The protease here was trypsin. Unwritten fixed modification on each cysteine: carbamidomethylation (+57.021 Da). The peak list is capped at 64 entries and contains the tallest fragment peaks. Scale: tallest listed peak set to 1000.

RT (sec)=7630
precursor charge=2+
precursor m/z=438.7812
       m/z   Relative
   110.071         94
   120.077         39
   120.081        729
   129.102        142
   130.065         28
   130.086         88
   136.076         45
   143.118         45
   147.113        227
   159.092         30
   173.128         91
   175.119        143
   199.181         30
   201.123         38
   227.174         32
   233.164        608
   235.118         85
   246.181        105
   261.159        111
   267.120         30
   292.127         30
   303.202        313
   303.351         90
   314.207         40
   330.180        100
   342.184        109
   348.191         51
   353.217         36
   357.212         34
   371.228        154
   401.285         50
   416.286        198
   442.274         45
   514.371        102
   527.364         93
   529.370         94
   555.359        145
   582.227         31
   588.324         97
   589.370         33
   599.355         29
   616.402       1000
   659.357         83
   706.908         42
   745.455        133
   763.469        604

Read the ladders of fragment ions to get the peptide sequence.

The precursor, m/z 438.7812 with charge state 2+, has neutral mass 875.548 Da.

Stepping through the y ions from the C-terminus, beginning from water plus a proton (19.018):
y1 147.113: +128.095 = K
y2 246.181: +99.068 = V
y3 303.202: +57.021 = G
y4 416.286: +113.084 = L/I
y5 529.370: +113.084 = L/I
y6 616.402: +87.032 = S
y7 763.469: +147.067 = F
MH+ - last y ion: 113.09 = L/I

Starting from a proton (1.007), the b series reads from the N-terminus:
b2 261.159: +260.152 = possibly F + L/I (order not shown)
b3 348.191: +87.032 = S

Sequence matched: IFSLLGVK (theoretical mass 875.548 Da). Telling L from I takes more than these masses.

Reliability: 99%
Fragment annotation:
- 147.113: y(1)
- 246.181: y(2)
- 303.202: y(3)
- 416.286: y(4)
- 529.370: y(5)
- 616.402: y(6)
- 763.469: y(7)
- 261.159: b(2)
- 348.191: b(3)
- 129.102: y(1)-H2O
- 130.086: y(1)-NH3
- 745.455: y(7)-H2O
- 330.180: b(3)-H2O
- 233.164: a(2)
- 173.128: internal-SL-CO
- 199.181: internal-LL-CO
- 201.123: internal-SL
- 227.174: internal-LL
- 314.207: internal-SLL
- 371.228: internal-SLLG
- 120.081: imm F